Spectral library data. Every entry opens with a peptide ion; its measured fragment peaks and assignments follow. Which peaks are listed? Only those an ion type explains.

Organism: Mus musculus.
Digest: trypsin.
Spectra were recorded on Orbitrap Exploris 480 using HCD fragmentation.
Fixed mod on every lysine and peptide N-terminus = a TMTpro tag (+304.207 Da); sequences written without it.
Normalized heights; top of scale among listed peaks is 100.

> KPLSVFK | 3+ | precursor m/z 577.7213
#1 994.634	100 y6+
#2 451.323	94 y1+
#3 305.216	53 tag ion
#4 120.082	49 immonium F
#5 598.393	47 y2+
#6 369.264	43 b1++
#7 737.521	31 b1+
#8 784.493	29 y4+
#9 697.462	19 y3+
#10 298.178	13 int PLS
#11 976.625	13 y6-H2O+
#12 474.334	12 b3++
#13 640.920	11 b6++
#14 517.849	10 b4++
#15 567.389	9 b5++
How sure: 0.99

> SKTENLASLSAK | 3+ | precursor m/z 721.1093
#1 609.392	100 y3+
#2 584.848	98 b5++
#3 451.322	77 y1+
#4 522.360	61 y2+
#5 809.509	61 y5+
#6 676.909	59 b7++
#7 641.892	58 b6++ M+1
#8 880.548	49 y6+
#9 641.391	38 b6++
#10 305.215	35 tag ion
#11 711.921	27 b8-H2O++ M+1
#12 392.248	25 b1+
#13 711.421	20 b8-H2O++
#14 527.828	20 b4++
#15 767.962	12 b9-H2O++
#16 993.636	11 y7+
How sure: 0.99

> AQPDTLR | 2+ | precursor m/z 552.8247
#1 389.254	100 y3+
#2 175.120	67 y1+
#3 504.314	48 b2+
#4 716.396	35 b4+
#5 584.308	25 y5-NH3+
#6 376.254	18 b1+
#7 601.335	18 y5+
#8 314.137	15 int PDT
#9 817.445	13 b5+
#10 158.094	12 y1-NH3+
#11 187.145	10 int TL-CO
#12 213.089	9 int PD
#13 215.141	9 int TL
#14 271.179	7 y2-NH3+
#15 799.434	6 b5-H2O+
#16 372.227	6 y3-NH3+
#17 476.320	6 a2+
#18 296.126	6 int PDT-H2O
#19 487.255	6 y4-NH3+
#20 288.206	5 y2+
#21 712.369	5 y6-NH3+
#22 729.395	4 y6+
#23 543.820	4 parent-H2O++
#24 371.243	3 y3-H2O+
#25 427.223	3 int PDTL
#26 504.282	3 y4+
#27 348.259	3 a1+
How sure: 0.99

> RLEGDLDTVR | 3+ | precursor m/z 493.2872
#1 175.120	100 y1+
#2 375.238	84 y3+
#3 552.310	65 b7++
#4 438.252	41 b5++
#5 603.355	33 y5+
#6 775.401	26 y7+
#7 158.094	25 y1-NH3+
#8 305.217	25 tag ion
#9 1017.529	20 y9+
#10 904.441	20 y8+
#11 173.130	16 int TV-CO
#12 557.378	16 b2-NH3+
#13 593.827	14 b8-H2O++
#14 602.834	13 b8++
#15 490.266	12 y4+
#16 201.125	11 int TV
#17 858.471	8 b5-NH3+
#18 886.432	8 y8-H2O+
#19 257.163	7 y2-NH3+
#20 1103.611	7 b7+
#21 243.136	7 int LE
How sure: 0.99

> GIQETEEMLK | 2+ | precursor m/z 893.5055
#1 451.323	100 y1+
#2 305.216	36 tag ion
#3 564.408	20 y2+
#4 362.238	19 b1+
#5 732.427	17 b4+
#6 1091.563	16 b7+
#7 475.324	15 b2+
#8 963.522	14 b6+ M+1
#9 962.524	12 b6+
#10 603.383	12 b3+
#11 1222.609	11 b8+
#12 824.495	10 y4+
How sure: 0.99

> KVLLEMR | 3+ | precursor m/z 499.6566
#1 306.161	100 y2+
#2 175.120	62 y1+
#3 475.340	35 b3++
#4 596.406	19 b5++
#5 418.798	18 b2++
#6 531.881	17 b4++
#7 289.134	16 y2-NH3+
#8 305.216	15 tag ion
#9 158.093	14 y1-NH3+
#10 760.441	12 y6+
#11 369.264	11 b1++
#12 435.204	5 y3+
#13 661.373	5 y5+
#14 531.262	5 y4-NH3+
How sure: 0.85
Also possible: KVILEMR, probability 0.15